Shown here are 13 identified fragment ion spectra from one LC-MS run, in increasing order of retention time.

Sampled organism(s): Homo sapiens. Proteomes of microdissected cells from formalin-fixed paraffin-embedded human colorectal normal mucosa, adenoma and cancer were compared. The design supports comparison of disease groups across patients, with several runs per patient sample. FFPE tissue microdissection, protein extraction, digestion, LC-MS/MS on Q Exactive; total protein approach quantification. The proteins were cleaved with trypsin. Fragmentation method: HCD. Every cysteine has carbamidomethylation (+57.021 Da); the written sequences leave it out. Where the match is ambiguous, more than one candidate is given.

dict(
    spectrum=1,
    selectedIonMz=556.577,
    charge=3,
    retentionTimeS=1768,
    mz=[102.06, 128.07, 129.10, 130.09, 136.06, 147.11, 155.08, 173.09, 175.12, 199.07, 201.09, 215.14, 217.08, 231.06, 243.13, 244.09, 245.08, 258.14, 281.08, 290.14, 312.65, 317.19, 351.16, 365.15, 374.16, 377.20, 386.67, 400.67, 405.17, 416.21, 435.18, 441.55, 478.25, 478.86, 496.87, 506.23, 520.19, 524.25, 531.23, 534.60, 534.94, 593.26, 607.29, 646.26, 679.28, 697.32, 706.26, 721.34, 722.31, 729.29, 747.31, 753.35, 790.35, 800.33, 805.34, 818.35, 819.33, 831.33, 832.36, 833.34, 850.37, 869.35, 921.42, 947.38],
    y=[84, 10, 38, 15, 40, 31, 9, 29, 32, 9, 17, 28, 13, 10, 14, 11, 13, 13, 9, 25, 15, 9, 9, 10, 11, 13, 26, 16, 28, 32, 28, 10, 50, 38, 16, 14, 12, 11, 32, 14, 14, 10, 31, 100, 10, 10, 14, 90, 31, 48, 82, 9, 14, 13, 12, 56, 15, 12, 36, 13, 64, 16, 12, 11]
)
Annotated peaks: y1+ (147.11), y3+ (377.20), y4+ (478.25), y5+ (607.29), y6+ (721.34), y7+ (850.37), y8+ (921.42), b3+ (416.21), b4+ (531.23), b5+ (646.26), b6+ (747.31), b6++ (374.16), b7+ (818.35), b8+ (947.38), y1-H2O+ (129.10), y1-NH3+ (130.09), y2-H2O+ (258.14), y7-H2O+ (832.36), y7-NH3+ (833.34), b6-H2O+ (729.29), b6-H2O++ (365.15), b7-H2O+ (800.33), b7-H2O++ (400.67), a7+ (790.35), TA-H2O internal (155.08), TA internal (173.09), DT-H2O internal (199.07), AE internal (201.09), DT internal (217.08), N[Deamidated]D internal (231.06), QN[Deamidated] internal (244.09), Imm-E (102.06)
Top candidate: RMQN[Deamidated]DTAENETTEK
Confidence: 95%
Elemental formula: C64H106N20O30S; Calculated mass: 1666.7104 Da; Share of listed intensity explained: 65%; Taxon: Homo sapiens

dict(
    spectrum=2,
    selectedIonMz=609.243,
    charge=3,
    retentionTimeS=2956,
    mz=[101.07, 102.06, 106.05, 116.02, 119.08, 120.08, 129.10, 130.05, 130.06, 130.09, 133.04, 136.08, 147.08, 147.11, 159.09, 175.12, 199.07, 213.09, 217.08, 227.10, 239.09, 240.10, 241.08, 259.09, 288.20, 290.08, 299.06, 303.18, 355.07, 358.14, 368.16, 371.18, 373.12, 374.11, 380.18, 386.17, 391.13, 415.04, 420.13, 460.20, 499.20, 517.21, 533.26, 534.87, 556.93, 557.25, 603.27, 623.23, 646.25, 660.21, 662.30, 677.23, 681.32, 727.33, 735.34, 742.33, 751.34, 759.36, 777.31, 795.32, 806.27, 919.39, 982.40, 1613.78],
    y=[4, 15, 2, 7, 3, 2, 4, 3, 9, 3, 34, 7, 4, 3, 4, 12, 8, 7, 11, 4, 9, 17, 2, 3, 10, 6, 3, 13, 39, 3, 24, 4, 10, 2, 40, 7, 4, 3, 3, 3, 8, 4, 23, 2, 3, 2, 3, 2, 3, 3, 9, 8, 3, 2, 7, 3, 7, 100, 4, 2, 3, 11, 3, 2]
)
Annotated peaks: y1+ (175.12), y2+ (303.18), y4+ (533.26), y5+ (662.30), y6+ (759.36), y6++ (380.18), y7+ (919.39), y7++ (460.20), b3+ (386.17), b4+ (517.21), b5+ (677.23), b6+ (806.27), y6-NH3+ (742.33), y6-H2O++ (371.18), y10-H2O++ (646.25), b2-H2O+ (240.10), b2-NH3+ (241.08), b3-H2O+ (368.16), b4-H2O+ (499.20), b5-NH3+ (660.21), a1+ (102.06), PE internal (227.10), CE internal (290.08), CET-H2O internal (373.12), CET internal (391.13), QMC internal (420.13), Imm-Q (101.07), Imm-C(cam) (133.04)
Top candidate: EQQMCETCPETEQR
Confidence: 99%
Elemental formula: C69H112N22O30S3; Calculated mass: 1824.7077 Da; Share of listed intensity explained: 66%; Taxon: Homo sapiens

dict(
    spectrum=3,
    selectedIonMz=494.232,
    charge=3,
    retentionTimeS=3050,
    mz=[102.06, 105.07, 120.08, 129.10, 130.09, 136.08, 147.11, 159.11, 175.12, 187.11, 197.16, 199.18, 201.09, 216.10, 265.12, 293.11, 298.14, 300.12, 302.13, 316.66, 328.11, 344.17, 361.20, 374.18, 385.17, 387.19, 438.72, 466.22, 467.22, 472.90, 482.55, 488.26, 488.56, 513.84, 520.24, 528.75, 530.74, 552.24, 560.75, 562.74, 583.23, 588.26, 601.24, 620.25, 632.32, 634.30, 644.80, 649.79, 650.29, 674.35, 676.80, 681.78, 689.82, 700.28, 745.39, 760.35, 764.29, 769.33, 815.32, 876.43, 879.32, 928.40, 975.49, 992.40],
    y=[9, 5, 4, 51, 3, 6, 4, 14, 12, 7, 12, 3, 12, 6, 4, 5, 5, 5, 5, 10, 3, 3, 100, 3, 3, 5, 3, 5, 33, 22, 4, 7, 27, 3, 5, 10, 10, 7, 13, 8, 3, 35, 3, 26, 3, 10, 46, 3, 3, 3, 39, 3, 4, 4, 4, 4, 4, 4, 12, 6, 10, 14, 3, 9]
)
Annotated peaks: y1+ (175.12), y2+ (361.20), y4+ (632.32), y4++ (316.66), y5++ (374.18), y8++ (562.74), y9++ (620.25), y10++ (676.80), b9++ (560.75), y2-NH3+ (344.17), y8-CH4SO++ (530.74), y9-CH4SO++ (588.26), y10-CH4SO++ (644.80), b9-NH3++ (552.24), precursor-CH4SO+++ (472.90), precursor-NH3+++ (488.56), Imm-E (102.06)
Top candidate: KLDEM[Oxidation]TDRDWR
Confidence: 99%
Elemental formula: C61H97N19O22S; Calculated mass: 1479.6776 Da; Share of listed intensity explained: 53%; Taxon: Homo sapiens

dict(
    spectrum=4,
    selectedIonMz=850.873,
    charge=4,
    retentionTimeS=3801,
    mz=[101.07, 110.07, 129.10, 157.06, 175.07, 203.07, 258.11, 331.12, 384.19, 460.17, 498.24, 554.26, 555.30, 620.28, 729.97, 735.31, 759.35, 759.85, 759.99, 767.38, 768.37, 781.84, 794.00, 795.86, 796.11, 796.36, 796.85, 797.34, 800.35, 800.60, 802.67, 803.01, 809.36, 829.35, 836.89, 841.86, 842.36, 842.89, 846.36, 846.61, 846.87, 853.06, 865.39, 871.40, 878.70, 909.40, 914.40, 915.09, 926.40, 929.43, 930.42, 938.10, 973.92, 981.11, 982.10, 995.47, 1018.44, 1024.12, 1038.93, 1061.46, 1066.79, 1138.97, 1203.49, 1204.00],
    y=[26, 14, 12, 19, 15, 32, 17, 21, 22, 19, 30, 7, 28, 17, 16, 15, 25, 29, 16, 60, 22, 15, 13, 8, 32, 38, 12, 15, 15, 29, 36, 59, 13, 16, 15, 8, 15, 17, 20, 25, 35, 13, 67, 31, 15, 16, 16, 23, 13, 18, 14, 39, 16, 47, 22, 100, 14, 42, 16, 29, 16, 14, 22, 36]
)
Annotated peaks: y5+ (555.30), y7+ (767.38), y7++ (384.19), y9+ (995.47), y9++ (498.24), y14++ (759.35), y16++ (865.39), y17++ (929.43), y24+++ (871.40), y25+++ (914.40), y26+++ (938.10), y27+++ (981.11), y28+++ (1024.12), y29+++ (1066.79), b2+ (203.07), b3+ (331.12), b4+ (460.17), b21++ (1138.97), b22++ (1203.49), b22+++ (802.67), b24+++ (878.70), b20-H2O++ (1061.46), a2+ (175.07), precursor-H2O++++ (846.36), precursor-NH3++++ (846.61), QE internal (258.11), Imm-Q (101.07), Imm-H (110.07), y14++ M+1 (759.85), b22+++ M+1 (803.01), precursor-NH3++++ M+1 (846.87)
Top candidate: SDQEEAEGPRAEEDKPDGQAHEPMPDSHVGR
Confidence: 90%
Elemental formula: C137H210N44O56S; Calculated mass: 3399.4658 Da; Share of listed intensity explained: 63%; Taxon: Homo sapiens

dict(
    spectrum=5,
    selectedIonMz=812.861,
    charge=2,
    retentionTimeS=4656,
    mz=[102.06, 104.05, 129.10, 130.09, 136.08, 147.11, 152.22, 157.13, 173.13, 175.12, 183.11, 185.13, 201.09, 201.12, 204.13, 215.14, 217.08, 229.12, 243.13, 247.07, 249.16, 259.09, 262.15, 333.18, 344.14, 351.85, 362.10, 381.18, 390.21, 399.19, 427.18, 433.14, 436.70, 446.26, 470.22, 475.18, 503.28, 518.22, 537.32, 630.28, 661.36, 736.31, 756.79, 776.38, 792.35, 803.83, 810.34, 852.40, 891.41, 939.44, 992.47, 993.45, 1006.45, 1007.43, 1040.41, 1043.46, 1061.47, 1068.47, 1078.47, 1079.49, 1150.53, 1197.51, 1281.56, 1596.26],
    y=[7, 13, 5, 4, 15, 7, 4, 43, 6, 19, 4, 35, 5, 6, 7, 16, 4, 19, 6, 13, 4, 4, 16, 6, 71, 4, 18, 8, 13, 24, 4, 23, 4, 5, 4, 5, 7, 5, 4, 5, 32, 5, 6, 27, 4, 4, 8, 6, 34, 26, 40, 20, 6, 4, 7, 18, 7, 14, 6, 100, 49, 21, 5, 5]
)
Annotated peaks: y1+ (175.12), y2+ (262.15), y3+ (390.21), y6+ (661.36), y7+ (776.38), y8+ (891.41), y9+ (992.47), y10+ (1079.49), y11+ (1150.53), y12+ (1281.56), b2+ (229.12), b3+ (344.14), b4+ (475.18), y10-H2O+ (1061.47), a2+ (201.12), TL internal (215.14), TD internal (217.08), DM internal (247.07), N[Deamidated]DM internal (362.10), N[Deamidated]DMA internal (433.14), Imm-M (104.05)
Top candidate: LN[Deamidated]DMASTDDGTLQSR
Confidence: 99%
Elemental formula: C63H105N19O29S; Calculated mass: 1623.7046 Da; Share of listed intensity explained: 58%; Taxon: Homo sapiens

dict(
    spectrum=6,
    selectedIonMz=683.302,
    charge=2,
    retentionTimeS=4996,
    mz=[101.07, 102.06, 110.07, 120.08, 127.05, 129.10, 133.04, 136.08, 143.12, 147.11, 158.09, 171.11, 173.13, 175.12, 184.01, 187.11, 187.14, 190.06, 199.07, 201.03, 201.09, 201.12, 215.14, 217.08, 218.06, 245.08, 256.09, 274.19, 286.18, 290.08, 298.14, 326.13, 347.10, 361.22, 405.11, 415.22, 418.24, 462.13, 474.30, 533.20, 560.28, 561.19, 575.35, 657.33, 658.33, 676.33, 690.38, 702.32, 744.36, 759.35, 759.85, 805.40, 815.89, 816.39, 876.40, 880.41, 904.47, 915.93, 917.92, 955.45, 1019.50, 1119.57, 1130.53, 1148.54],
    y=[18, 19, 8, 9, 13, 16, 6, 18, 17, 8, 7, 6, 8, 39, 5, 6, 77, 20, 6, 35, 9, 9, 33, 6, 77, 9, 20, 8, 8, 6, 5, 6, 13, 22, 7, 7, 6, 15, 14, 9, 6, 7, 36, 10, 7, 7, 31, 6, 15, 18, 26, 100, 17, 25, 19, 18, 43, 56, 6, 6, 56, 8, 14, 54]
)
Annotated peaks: y1+ (175.12), y2+ (274.19), y3+ (361.22), y4+ (474.30), y5+ (575.35), y6+ (690.38), y7+ (805.40), y8+ (904.47), y9+ (1019.50), y10+ (1148.54), b2+ (218.06), b3+ (347.10), b4+ (462.13), b5+ (561.19), y1-NH3+ (158.09), y10-H2O+ (1130.53), a2+ (190.06), a5+ (533.20), LS-CO internal (173.13), SV internal (187.11), TL-CO internal (187.14), DT-H2O internal (199.07), LS internal (201.12), TL internal (215.14), DT internal (217.08), ED internal (245.08), CE internal (290.08), CED internal (405.11), Imm-E (102.06), Imm-C(cam) (133.04)
Top candidate: GCEDVDDTLSVR
Confidence: 99%
Elemental formula: C53H88N16O24S; Calculated mass: 1364.5878 Da; Share of listed intensity explained: 62%; Taxon: Homo sapiens

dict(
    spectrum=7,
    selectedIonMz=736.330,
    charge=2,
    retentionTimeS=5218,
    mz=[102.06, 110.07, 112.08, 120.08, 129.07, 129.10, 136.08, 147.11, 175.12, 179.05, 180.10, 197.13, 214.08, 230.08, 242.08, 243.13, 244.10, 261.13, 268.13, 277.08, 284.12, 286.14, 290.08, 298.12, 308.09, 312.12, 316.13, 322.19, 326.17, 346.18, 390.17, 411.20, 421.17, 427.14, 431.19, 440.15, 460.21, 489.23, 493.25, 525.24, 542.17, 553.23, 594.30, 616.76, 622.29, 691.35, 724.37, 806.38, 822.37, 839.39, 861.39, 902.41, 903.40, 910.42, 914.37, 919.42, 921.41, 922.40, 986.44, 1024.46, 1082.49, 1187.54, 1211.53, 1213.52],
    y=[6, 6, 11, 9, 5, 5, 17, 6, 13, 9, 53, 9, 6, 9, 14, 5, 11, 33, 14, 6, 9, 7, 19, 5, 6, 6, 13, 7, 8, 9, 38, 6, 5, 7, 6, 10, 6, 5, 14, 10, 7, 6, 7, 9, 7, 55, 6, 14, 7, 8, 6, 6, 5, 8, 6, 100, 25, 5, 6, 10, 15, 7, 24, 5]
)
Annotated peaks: y1+ (175.12), y2+ (322.19), y4+ (493.25), y5+ (622.29), y7+ (822.37), y8+ (919.42), y8++ (460.21), y9+ (1082.49), y10+ (1211.53), b2+ (261.13), b3+ (390.17), b4+ (553.23), b2-CH4SO+ (197.13), b3-CH4SO+ (326.17), a4+ (525.24), M[Oxidation]EY internal (440.15), Imm-E (102.06), Imm-F (120.08), Imm-Y (136.08)
Top candidate: LM[Oxidation]EYPAEENGFR
Confidence: 99%
Elemental formula: C64H94N16O22S; Calculated mass: 1470.6449 Da; Share of listed intensity explained: 43%; Taxon: Homo sapiens

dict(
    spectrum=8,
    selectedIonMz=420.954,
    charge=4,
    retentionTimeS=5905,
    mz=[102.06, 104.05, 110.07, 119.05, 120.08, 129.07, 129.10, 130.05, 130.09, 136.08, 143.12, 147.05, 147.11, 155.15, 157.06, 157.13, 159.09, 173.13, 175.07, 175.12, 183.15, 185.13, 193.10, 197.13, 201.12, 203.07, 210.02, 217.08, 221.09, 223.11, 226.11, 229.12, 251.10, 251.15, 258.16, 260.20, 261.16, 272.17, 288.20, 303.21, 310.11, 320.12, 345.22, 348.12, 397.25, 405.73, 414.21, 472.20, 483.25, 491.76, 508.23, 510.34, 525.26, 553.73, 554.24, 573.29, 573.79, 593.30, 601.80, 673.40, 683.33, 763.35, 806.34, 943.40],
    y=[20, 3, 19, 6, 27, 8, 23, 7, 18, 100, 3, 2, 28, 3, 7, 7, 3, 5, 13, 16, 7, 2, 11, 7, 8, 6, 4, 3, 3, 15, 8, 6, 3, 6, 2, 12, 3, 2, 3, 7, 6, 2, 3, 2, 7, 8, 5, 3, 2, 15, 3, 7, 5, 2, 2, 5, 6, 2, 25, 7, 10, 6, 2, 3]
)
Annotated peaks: y1+ (147.11), y2+ (260.20), y3+ (397.25), y4+ (510.34), y5+ (673.40), y6++ (405.73), y8++ (491.76), y9++ (573.29), y10++ (601.80), y11++ (683.33), b2+ (229.12), y1-H2O+ (129.10), y1-NH3+ (130.09), y8-NH3++ (483.25), a2+ (201.12), N[Deamidated]S-CO internal (175.07), YG-CO internal (193.10), N[Deamidated]S internal (203.07), YG internal (221.09), SY-CO internal (223.11), SY internal (251.10), IH internal (251.15), GDH internal (310.11), HYI internal (414.21), Imm-H (110.07), Imm-Y (136.08), y9++ M+1 (573.79)
Top candidate: IN[Deamidated]SYGYGDHYIHIK
Confidence: 99%
Elemental formula: C78H109N19O23; Calculated mass: 1679.7944 Da; Share of listed intensity explained: 65%; Taxon: Homo sapiens

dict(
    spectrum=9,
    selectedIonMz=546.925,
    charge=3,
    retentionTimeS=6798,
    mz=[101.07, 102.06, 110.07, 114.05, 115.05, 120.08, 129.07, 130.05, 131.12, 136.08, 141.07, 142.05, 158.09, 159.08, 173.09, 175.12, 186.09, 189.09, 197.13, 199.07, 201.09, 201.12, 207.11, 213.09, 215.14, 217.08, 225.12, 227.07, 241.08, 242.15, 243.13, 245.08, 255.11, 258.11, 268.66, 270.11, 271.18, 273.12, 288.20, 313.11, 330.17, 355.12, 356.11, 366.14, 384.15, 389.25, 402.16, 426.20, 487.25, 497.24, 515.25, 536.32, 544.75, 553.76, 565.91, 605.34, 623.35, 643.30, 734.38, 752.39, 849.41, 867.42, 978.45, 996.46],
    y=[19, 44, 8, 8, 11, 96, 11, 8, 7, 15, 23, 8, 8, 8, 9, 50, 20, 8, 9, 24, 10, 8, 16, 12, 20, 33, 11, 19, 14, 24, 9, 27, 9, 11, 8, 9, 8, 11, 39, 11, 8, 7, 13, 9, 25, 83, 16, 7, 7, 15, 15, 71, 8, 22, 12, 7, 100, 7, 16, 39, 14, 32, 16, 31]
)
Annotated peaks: y1+ (175.12), y2+ (288.20), y3+ (389.25), y4+ (536.32), y4++ (268.66), y5+ (623.35), y6+ (752.39), y7+ (867.42), y8+ (996.46), b2+ (115.05), b3+ (186.09), b4+ (273.12), b5+ (402.16), b6+ (515.25), b7+ (643.30), y2-NH3+ (271.18), y5-H2O+ (605.34), y6-H2O+ (734.38), y7-H2O+ (849.41), y8-H2O+ (978.45), y9-H2O++ (553.76), b4-H2O+ (255.11), b5-H2O+ (384.15), b6-H2O+ (497.24), a3+ (158.09), a6+ (487.25), GA internal (129.07), AS-H2O internal (141.07), AS internal (159.08), SE-CO internal (189.09), TL-H2O internal (197.13), SE-H2O internal (199.07), TL internal (215.14), SE internal (217.08), EL-H2O internal (225.12), ED-H2O internal (227.07), LQ internal (242.15), EL internal (243.13), ED internal (245.08), QE internal (258.11), SEL internal (330.17), Imm-Q (101.07), Imm-E (102.06), Imm-F (120.08)
Top candidate: GGASELQEDESFTLR
Confidence: 99%
Elemental formula: C68H107N19O28; Calculated mass: 1637.7533 Da; Share of listed intensity explained: 85%; Taxon: Homo sapiens

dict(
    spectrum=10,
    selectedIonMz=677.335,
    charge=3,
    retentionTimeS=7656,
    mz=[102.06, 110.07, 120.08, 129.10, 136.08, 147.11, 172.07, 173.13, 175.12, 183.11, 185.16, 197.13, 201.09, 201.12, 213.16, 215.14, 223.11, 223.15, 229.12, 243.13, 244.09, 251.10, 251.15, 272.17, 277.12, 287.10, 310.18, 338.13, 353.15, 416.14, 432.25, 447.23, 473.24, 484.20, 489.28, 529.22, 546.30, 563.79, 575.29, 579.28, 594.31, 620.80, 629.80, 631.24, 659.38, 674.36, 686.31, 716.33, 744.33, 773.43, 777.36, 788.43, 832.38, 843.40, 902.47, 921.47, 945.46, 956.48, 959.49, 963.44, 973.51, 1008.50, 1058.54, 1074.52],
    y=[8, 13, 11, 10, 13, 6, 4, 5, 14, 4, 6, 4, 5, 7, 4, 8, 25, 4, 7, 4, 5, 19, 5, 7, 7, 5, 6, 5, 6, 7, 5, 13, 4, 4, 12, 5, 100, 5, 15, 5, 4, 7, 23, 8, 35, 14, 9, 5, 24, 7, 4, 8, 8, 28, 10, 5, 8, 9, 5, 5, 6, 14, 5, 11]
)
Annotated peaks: y1+ (175.12), y4+ (432.25), y5+ (489.28), y6+ (546.30), y7+ (659.38), y8+ (788.43), y9+ (902.47), y10+ (959.49), y11+ (1074.52), y12++ (594.31), b3+ (353.15), b5+ (631.24), b6+ (744.33), b7+ (843.40), b8+ (956.48), b12++ (686.31), a6+ (716.33), GN internal (172.07), SI-CO internal (173.13), SI-H2O internal (183.11), LV-CO internal (185.16), SI internal (201.12), LV internal (213.16), EI-CO internal (215.14), DL internal (229.12), EI internal (243.13), NE internal (244.09), N[Deamidated]GN internal (287.10), N[Deamidated]GNE internal (416.14), Imm-E (102.06), Imm-H (110.07), Imm-Y (136.08)
Top candidate: SQHYDLVLN[Deamidated]GNEIGGGSIR
Confidence: 99%
Elemental formula: C86H136N26O31; Calculated mass: 2028.9865 Da; Share of listed intensity explained: 59%; Taxon: Homo sapiens

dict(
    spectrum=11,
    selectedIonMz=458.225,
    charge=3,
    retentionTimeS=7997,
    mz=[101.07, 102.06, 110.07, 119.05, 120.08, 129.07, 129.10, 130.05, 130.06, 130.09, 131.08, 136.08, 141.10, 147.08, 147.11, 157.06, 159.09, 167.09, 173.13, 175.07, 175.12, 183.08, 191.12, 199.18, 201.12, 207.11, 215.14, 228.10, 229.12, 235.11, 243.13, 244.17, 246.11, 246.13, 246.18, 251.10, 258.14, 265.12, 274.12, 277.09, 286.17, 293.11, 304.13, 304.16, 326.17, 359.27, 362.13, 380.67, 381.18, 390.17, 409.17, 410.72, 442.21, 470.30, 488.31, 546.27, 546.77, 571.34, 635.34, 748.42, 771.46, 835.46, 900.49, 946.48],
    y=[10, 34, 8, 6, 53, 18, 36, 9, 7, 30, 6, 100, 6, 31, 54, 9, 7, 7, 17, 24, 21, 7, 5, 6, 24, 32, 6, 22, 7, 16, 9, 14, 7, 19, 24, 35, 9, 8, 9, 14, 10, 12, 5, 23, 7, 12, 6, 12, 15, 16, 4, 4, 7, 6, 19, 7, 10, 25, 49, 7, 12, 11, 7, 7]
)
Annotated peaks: y1+ (147.11), y2+ (246.18), y3+ (359.27), y4+ (488.31), y5+ (635.34), y6+ (748.42), y7+ (835.46), b2+ (175.07), b3+ (246.11), b4+ (409.17), y1-H2O+ (129.10), y1-NH3+ (130.09), y4-H2O+ (470.30), y5-CH4SO+ (571.34), y7-CH4SO+ (771.46), y8-H2O+ (946.48), b2-H2O+ (157.06), b3-H2O+ (228.10), a2+ (147.08), a4+ (381.18), LM[Oxidation]E internal (390.17), Imm-E (102.06), Imm-Y (136.08)
Top candidate: SSAYESLM[Oxidation]EIVK
Confidence: 99%
Elemental formula: C59H97N13O22S; Calculated mass: 1371.6592 Da; Share of listed intensity explained: 52%; Taxon: Homo sapiens

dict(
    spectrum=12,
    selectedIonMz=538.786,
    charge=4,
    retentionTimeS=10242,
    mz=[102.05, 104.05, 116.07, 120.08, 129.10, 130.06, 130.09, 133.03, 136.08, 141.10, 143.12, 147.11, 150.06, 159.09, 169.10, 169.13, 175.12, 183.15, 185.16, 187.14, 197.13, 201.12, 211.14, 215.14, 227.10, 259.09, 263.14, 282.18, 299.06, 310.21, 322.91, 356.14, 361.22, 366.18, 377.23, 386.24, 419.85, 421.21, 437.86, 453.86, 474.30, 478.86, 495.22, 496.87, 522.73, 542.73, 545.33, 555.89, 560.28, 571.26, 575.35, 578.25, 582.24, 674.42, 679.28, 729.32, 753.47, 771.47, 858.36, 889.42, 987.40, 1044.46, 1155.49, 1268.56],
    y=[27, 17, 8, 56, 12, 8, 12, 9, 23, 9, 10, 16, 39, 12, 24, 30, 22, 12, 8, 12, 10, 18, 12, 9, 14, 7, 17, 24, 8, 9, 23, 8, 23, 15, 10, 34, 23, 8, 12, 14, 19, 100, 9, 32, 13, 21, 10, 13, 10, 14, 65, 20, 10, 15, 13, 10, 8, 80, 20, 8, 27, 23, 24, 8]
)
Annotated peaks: y1+ (175.12), y3+ (361.22), y4+ (474.30), y5+ (575.35), y6+ (674.42), y7+ (771.47), y7++ (386.24), b3+ (366.18), b4+ (495.22), b5+ (582.24), b6+ (729.32), b7+ (858.36), b8+ (987.40), b9++ (542.73), b10+ (1155.49), b10++ (578.25), b11+ (1268.56), y7-H2O+ (753.47), y7-H2O++ (377.23), a2+ (201.12), PA-CO internal (141.10), PA internal (169.10), PV-CO internal (169.13), IP-CO internal (183.15), TL-CO internal (187.14), PV internal (197.13), IP internal (211.14), TL internal (215.14), EP internal (227.10), EE internal (259.09), PAL internal (282.18), IPV internal (310.21), EEP internal (356.14), Imm-E (102.05), Imm-F (120.08)
Top candidate: VEHESFEEPALIPVTLSVR
Confidence: 99%
Elemental formula: C97H154N24O31; Calculated mass: 2151.1212 Da; Share of listed intensity explained: 59%; Taxon: Homo sapiens

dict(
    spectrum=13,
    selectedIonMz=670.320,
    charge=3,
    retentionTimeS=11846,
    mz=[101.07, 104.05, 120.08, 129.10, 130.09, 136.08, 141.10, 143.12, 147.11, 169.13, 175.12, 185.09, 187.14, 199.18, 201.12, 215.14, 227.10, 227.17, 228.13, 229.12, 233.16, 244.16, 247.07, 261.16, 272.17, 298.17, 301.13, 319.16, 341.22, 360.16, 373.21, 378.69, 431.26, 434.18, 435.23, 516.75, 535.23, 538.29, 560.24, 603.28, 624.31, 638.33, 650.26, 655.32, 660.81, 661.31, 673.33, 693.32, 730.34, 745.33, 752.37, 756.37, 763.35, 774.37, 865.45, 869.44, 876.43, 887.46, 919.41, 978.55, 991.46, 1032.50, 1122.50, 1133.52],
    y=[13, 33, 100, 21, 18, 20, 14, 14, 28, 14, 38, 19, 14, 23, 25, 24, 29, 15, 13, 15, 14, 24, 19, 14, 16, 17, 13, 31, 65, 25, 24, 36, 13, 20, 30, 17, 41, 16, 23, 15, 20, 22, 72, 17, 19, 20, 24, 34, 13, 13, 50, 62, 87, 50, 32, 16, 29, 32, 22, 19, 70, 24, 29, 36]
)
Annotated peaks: y1+ (147.11), y3+ (319.16), y4+ (434.18), y5+ (535.23), y6+ (650.26), y7+ (763.35), y8+ (876.43), y9+ (991.46), y10+ (1122.50), b2+ (301.13), b5+ (560.24), b6+ (673.33), b7+ (774.37), b8+ (887.46), b10+ (1133.52), y1-H2O+ (129.10), y1-NH3+ (130.09), y7-H2O+ (745.33), b6-H2O+ (655.32), b7-H2O+ (756.37), b7-H2O++ (378.69), b8-H2O+ (869.44), b8-H2O++ (435.23), LT-CO internal (187.14), IL-CO internal (199.18), DI-CO internal (201.12), LT internal (215.14), IL internal (227.17), DI internal (229.12), MD internal (247.07), LMD internal (360.16), TTGL internal (373.21), Imm-M (104.05), Imm-Y (136.08)
Top candidate: HYTTGLTLMDILDTDGDK
Confidence: 99%
Elemental formula: C86H137N21O32S; Calculated mass: 2007.9459 Da; Share of listed intensity explained: 58%; Taxon: Homo sapiens